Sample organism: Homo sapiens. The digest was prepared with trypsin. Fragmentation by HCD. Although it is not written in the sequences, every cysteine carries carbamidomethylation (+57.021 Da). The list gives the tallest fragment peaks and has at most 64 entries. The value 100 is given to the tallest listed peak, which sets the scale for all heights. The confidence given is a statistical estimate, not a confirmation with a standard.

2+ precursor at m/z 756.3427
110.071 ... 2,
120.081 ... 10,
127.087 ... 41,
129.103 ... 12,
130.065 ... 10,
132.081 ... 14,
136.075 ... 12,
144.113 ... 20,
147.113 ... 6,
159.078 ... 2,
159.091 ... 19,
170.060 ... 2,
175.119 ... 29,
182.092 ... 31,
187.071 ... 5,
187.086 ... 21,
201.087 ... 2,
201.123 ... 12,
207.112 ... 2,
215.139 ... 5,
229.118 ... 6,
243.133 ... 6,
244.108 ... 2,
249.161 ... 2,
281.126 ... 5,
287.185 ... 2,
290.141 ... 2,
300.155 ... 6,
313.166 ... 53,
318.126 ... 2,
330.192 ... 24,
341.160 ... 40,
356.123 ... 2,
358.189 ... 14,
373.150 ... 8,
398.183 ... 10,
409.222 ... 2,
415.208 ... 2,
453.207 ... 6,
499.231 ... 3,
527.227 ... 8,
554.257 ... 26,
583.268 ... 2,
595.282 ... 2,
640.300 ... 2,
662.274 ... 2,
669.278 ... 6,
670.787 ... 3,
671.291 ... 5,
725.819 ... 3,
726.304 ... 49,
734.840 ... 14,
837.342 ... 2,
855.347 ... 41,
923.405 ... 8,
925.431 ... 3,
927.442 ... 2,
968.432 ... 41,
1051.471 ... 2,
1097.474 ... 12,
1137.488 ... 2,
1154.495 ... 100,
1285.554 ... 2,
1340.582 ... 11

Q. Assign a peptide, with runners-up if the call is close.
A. [Carbamyl]-KWGELEGDTYDR (high, 98%)

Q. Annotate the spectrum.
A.
imm Y: 136.075
a(1): 144.113
int(GE-CO): 159.078
imm W: 159.091
y(1): 175.119
int(GE): 187.071
int(EL-CO): 215.139
int(EL): 243.133
int(WG): 244.108
int(GEL): 300.155
a(2): 330.192
b(2)-NH3: 341.160
b(2): 358.189
int(WGE): 373.150
b(3)-NH3: 398.183
b(3): 415.208
y(3): 453.207
b(4)-NH3: 527.227
y(4): 554.257
y(11)-NH3 2+: 662.274
y(5): 669.278
y(11) 2+: 670.787
y(6): 726.304
y(7)-H2O: 837.342
y(7): 855.347
y(8): 968.432
y(9): 1097.474
y(10): 1154.495
y(11): 1340.582

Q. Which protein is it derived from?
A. 5-cytosine rRNA methyltransferase NSUN4 (NSUN4, Q96CB9), residues 240 to 251.

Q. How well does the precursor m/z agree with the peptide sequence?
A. Using the theoretical m/z of 756.3417, one obtains an error of +1.3 ppm.

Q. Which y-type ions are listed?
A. y1, y3, y4, y5, y6, y7, y8, y9, y10 and y11.